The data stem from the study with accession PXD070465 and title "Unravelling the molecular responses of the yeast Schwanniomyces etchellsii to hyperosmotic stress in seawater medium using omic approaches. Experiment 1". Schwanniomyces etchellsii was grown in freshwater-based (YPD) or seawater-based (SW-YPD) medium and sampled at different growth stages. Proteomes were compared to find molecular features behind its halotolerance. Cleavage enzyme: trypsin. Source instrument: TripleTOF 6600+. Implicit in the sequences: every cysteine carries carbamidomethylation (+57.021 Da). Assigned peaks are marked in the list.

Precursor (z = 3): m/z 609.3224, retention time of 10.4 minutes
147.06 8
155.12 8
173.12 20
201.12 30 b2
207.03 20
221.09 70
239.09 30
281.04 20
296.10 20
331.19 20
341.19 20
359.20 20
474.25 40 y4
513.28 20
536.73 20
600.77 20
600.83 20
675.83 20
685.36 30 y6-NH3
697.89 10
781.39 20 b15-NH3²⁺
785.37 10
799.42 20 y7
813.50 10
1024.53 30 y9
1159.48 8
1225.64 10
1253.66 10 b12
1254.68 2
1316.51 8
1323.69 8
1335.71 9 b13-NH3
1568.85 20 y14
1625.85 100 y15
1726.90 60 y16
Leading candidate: VTGSLESKPQPEVPETK
Reliability: 0.90
Not ruled out: none
Modifications: none
Calculated mass: 1824.9469 Da
Order not shown by the fragments: S4-K8, P9-Q10, P11-E12, P14-K17